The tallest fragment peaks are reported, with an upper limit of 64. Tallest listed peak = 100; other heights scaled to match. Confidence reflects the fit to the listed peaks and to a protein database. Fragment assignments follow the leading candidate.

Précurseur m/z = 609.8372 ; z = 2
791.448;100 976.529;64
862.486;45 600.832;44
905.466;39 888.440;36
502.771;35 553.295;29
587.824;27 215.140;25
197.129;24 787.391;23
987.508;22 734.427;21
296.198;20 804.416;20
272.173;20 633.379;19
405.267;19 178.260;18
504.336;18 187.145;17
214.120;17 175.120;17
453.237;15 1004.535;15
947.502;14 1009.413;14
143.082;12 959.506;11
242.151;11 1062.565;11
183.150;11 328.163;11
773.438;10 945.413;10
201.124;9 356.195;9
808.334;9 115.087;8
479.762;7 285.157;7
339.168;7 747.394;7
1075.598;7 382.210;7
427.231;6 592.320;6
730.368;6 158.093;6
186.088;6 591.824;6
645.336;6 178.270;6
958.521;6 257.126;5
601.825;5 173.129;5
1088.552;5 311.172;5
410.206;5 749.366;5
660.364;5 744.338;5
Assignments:
- y1-NH3, 158.093
- TV-CO internal, 173.129
- y1, 175.120
- a2, 187.145
- b2-H2O, 197.129
- TV internal, 201.124
- b2, 215.140
- y2, 272.173
- b3-H2O, 296.198
- y8 2+, 453.237
- y9 2+, 502.771
- y10 2+, 553.295
- precursor-H2O 2+, 600.832
- b7, 660.364
- y6-NH3, 730.368
- y6, 747.394
- y7-NH3, 787.391
- y7, 804.416
- y8-NH3, 888.440
- y8, 905.466
- b9, 947.502
- y9-NH3, 987.508
- y9, 1004.535
- y10-NH3, 1088.552
Best candidate: LTVTGSTMRPR
Est. probability: 0.99
Next best: none close
Modified residues: none
Chemical formula: C50H91N17O16S
Intensity explained: 44%
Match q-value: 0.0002
From protein: Probable quinone oxidoreductase protein (RHE_CH01141, Q2KB38)
Location: 263-273
Organism: Rhizobium etli
Measured neutral mass: 1217.660 Da
Order not shown by the fragments: S6-T7, M8-R9

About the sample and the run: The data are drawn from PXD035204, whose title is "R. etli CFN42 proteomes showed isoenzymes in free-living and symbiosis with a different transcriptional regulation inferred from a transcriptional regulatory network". The sample under study is from Rhizobium etli CFN 42. Sample details: strain: CFN42; material: bacteroids from root nodules; setting: symbiosis with Phaseolus vulgaris; time: 18 days post-inoculation. Proteins were cut into peptides with trypsin. Note that the data were acquired on LTQ with HCD fragmentation.